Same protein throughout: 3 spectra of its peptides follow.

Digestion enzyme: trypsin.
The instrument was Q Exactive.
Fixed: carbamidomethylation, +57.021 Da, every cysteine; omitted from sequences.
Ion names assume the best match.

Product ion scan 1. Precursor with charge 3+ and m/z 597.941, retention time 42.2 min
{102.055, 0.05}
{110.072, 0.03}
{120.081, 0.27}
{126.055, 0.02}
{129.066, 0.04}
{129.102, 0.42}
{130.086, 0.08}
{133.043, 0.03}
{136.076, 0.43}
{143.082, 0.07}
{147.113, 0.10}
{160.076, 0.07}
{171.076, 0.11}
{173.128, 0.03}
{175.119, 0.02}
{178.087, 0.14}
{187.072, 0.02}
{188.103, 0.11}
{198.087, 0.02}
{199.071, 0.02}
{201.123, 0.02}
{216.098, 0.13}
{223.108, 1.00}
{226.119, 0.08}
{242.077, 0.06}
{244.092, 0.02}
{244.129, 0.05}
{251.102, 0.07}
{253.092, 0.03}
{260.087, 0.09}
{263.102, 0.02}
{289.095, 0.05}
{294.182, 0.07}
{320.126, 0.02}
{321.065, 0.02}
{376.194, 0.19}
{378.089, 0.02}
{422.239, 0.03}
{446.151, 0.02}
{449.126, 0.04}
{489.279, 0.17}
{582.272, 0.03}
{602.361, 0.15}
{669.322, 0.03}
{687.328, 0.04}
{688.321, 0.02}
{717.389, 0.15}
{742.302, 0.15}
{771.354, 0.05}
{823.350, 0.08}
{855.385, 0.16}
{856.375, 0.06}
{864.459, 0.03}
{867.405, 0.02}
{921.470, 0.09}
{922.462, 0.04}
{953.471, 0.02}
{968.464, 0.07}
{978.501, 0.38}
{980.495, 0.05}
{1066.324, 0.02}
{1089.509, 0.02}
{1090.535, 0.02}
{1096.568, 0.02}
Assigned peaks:
223.108 a2
136.076 imm(Y)
129.102 y1-H2O
120.081 imm(F)
855.385 y7
742.302 y6
147.113 y1
260.087 int GSD
823.350 b15^2+
130.086 y1-NH3
968.464 y8
294.182 y2
251.102 b2
242.077 int GSD-H2O
244.129 int DK
289.095 int CGA
771.354 y14^2+
129.066 int GA
449.126 int CCGA
133.043 imm(C(cam))
582.272 y5
422.239 y4
187.072 int DA
378.089 int CCG
1096.568 y9
ID: SYGSDADKIICCGAFK (prob. 0.99)
Apparently also in the isolation window: NTGGFDIIGSGR (2+, m/z 597.30): y1 175.119, b2 216.098, y4 376.194, y5 489.279, y6 602.361, y7 717.389, y8 864.459, y10 978.501

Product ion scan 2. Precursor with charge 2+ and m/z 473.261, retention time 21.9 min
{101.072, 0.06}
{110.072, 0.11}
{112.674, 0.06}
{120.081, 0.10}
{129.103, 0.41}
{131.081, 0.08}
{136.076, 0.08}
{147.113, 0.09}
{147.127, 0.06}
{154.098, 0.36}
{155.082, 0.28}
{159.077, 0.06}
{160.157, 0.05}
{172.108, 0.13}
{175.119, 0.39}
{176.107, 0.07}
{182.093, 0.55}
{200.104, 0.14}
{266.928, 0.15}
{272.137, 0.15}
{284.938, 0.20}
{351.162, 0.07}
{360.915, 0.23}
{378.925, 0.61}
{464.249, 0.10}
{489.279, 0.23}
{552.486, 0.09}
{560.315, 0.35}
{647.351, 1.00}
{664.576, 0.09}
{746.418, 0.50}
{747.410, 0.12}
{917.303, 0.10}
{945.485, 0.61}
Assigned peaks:
647.351 y6
182.093 b2-H2O
746.418 y7
175.119 y1
560.315 y5
489.279 y4
272.137 y2-NH3
200.104 b2
172.108 a2
131.081 int SA-CO
159.077 int SA
101.072 a1
ID: QAVSASLNR (prob. 0.99)

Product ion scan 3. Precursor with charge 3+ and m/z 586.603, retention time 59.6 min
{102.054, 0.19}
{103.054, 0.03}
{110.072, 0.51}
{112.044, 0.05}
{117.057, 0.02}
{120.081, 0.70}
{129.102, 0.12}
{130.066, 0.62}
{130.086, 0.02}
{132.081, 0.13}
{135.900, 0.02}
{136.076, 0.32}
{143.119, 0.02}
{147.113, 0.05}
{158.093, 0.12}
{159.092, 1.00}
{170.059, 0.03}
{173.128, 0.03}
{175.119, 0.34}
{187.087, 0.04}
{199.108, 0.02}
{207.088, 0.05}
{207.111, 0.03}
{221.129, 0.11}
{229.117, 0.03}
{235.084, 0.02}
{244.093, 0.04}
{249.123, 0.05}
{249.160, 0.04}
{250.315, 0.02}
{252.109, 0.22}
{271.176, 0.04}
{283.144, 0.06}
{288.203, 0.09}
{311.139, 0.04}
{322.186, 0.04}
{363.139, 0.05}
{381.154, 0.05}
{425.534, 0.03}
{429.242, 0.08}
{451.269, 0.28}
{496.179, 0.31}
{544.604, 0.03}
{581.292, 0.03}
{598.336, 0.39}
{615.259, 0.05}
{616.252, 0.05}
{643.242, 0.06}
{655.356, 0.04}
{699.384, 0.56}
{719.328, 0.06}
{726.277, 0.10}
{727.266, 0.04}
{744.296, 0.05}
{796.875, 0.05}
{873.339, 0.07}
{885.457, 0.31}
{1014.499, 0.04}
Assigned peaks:
159.092 imm(W)
120.081 imm(F)
699.384 y5
110.072 imm(H)
598.336 y4
175.119 y1
136.076 imm(Y)
885.457 y6
496.179 b4
451.269 y3
252.109 b2
102.054 imm(E)
158.093 y1-NH3
221.129 int FT-CO
726.277 b6-H2O
288.203 y2
873.339 b7
643.242 b5
283.144 int FY-CO
744.296 b6
381.154 b3
363.139 b3-H2O
249.123 int FT
244.093 int NE
311.139 int FY
1014.499 y7
271.176 y2-NH3
727.266 b6-NH3
235.084 b2-NH3
ID: HNEDFTEWTFYLR (prob. 0.99)

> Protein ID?
Solute-binding family 5 protein (TPE_0986, S5ZLM5, Treponema pedis).

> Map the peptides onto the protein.
HNEDFTEWTFYLR (92-104), SYGSDADKIICCGAFK (200-215), QAVSASLNR (313-321).

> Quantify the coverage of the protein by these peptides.
7% of the protein: 38 of 545 residues.